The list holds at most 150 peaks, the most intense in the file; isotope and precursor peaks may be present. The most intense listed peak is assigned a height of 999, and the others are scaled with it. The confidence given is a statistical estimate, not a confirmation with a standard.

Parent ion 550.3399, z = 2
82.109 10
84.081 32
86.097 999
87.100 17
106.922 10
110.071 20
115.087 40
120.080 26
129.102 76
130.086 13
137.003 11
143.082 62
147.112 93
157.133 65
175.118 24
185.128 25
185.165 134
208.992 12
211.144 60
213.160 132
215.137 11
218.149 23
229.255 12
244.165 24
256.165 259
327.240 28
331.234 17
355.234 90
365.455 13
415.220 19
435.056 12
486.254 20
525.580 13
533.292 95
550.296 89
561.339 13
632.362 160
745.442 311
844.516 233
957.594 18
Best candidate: AAIVIVSDIAK 99%
Elemental formula: C50H90N12O15; Precursor mass error: +0.4 ppm; Intensity explained: 89%; Source protein: Putative hydroxymethylglutaryl-CoA synthase (hcs, A0A060HLX3); Observed mass: 1098.665 Da
Ion assignments:
| m/z | ion |
|---|---|
| 147.11 | y1+ |
| 218.15 | y2+ |
| 331.23 | y3+ |
| 533.29 | y5+ |
| 632.36 | y6+ |
| 745.44 | y7+ |
| 844.52 | y8+ |
| 957.59 | y9+ |
| 143.08 | b2+ |
| 256.17 | b3+ |
| 355.23 | b4+ |
| 129.10 | y1-H2O+ |
| 130.09 | y1-NH3+ |
| 115.09 | a2+ |
| 327.24 | a4+ |
| 157.13 | internal-AI-CO |
| 185.13 | internal-AI |
| 185.17 | internal-IV-CO |
| 213.16 | internal-IV |
| 415.22 | internal-IVSD |
| 84.08 | imm(K-NH3) |
| 86.10 | imm(L/I) |
| 87.10 | imm(L/I) isotope |

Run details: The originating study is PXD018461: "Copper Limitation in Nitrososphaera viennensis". The biological source of the sample is Nitrososphaera viennensis EN76. Conditions of this sample: strain: EN76; material: cells; treatment: copper limitation (TETA chelator); time: 13 days; extract: TRIzol protein extract. Peptides were produced with trypsin as the protease. Note that the instrument was Q Exactive Plus. Fragments with a clear isotope pattern were recalculated as singly charged ions.